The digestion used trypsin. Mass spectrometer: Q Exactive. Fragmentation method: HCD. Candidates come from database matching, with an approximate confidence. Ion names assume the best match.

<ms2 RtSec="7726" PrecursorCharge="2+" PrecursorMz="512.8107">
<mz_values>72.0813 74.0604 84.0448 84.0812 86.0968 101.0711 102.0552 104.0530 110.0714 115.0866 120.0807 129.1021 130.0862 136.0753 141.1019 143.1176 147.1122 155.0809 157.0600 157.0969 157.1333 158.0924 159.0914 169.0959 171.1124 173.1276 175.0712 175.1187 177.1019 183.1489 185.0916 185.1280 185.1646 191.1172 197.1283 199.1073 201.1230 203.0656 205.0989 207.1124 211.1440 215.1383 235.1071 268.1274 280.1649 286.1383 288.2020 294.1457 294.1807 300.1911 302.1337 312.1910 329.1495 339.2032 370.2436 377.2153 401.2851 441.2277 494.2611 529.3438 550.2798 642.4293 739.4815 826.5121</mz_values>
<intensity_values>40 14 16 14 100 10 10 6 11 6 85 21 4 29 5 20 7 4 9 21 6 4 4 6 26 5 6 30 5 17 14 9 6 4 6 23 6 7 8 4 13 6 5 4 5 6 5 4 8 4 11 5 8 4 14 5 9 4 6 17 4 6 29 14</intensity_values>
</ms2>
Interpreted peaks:
y1 175.1187
y2 288.2020
y3 401.2851
y4 529.3438
y5 642.4293
y6 739.4815
y6++ 370.2436
y7 826.5121
b2 199.1073
b3 286.1383
y1-NH3 158.0924
b3-H2O 268.1274
a1 74.0604
a2 171.1124
internal-PIQ 339.2032
Q-NH3 immonium 84.0448
L/I immonium 86.0968
Q immonium 101.0711
Sequences that fit: {"TPSPIQILR": 0.99}
Mods: none
Elemental formula: C46H81N13O13
Specificity: one end was not made by the enzyme